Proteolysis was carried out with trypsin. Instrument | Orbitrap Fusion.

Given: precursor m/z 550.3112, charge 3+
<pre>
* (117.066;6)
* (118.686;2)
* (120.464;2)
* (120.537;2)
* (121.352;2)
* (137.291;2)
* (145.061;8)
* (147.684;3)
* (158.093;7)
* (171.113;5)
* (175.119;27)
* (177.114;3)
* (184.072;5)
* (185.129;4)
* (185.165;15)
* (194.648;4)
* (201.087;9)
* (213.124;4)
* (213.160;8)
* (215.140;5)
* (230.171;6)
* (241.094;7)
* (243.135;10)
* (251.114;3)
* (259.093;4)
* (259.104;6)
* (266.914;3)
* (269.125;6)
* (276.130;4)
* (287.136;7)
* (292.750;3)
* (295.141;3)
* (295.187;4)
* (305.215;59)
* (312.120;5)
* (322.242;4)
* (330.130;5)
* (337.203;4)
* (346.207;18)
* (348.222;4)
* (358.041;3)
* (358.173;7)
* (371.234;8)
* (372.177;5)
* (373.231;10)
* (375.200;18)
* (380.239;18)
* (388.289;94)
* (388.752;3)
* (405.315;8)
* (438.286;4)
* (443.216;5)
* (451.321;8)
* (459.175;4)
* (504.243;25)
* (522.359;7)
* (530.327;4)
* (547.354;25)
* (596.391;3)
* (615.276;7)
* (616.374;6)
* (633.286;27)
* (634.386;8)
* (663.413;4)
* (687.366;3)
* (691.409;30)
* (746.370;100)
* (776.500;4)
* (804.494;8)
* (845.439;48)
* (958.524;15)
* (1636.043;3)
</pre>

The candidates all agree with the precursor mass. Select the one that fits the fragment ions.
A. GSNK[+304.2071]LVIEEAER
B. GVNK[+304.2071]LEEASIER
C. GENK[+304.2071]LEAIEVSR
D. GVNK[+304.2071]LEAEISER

Final answer: A, GSNK[+304.2071]LVIEEAER. Count the b and y ions that match: 12 for A, 1 for B, 1 for C and 1 for D.

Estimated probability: 0.99
Ion assignments:
175.119 y1+
375.200 y3+
504.243 y4+
633.286 y5+
746.370 y6+
845.439 y7+
958.524 y8+
145.061 b2+
259.104 b3+
691.409 b4+
346.207 b4++
804.494 b5+
158.093 y1-NH3+
287.136 y2-NH3+
358.173 y3-NH3+
615.276 y5-H2O+
241.094 b3-H2O+
337.203 b4-H2O++
117.066 a2+
663.413 a4+
776.500 a5+
185.165 internal LV-CO
201.087 internal EA
213.160 internal LV
215.140 internal IE-CO
243.135 internal IE
259.093 internal EE
312.120 internal EEA-H2O
330.130 internal EEA
372.177 internal IEE
443.216 internal IEEA
459.175 internal EEAE
547.354 internal NK[+304.2071]
616.374 internal SNK[+304.2071]-H2O
634.386 internal SNK[+304.2071]
305.215 whole tag